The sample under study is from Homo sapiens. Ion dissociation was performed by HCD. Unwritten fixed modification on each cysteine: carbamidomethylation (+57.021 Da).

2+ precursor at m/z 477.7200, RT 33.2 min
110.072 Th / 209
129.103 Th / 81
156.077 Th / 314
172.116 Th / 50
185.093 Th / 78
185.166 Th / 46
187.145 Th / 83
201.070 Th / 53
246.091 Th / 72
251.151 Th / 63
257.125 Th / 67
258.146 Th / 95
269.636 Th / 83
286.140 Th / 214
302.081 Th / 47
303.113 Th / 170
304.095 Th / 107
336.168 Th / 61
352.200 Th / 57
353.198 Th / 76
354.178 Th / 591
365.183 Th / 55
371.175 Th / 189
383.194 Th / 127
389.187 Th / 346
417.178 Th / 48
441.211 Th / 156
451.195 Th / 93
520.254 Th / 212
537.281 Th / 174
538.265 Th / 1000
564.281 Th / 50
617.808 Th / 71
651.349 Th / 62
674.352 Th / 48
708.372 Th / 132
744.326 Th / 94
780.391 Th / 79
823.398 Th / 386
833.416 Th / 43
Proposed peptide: MN[Deamidated]GLPSPTH
Confidence in the match: 90%
Elemental formula: C40H63N11O14S; Calculated monoisotopic mass: 953.4277 Da; Source protein: Neuronal migration protein doublecortin (DCX, O43602); Position in protein: 23-31; Neutral mass: 953.425 Da; Order not shown by the fragments: none
Assigned peaks: 110.072 is imm H; 156.077 is y1; 185.093 is internal PS; 257.125 is y2; 269.636 is y5²⁺; 286.140 is internal N[Deamidated]GL; 304.095 is b3; 336.168 is y3-H2O; 354.178 is y3; 383.194 is internal N[Deamidated]GLP; 389.187 is a4; 417.178 is b4; 441.211 is y4; 520.254 is y5-H2O; 538.265 is y5; 651.349 is y6; 708.372 is y7; 823.398 is y8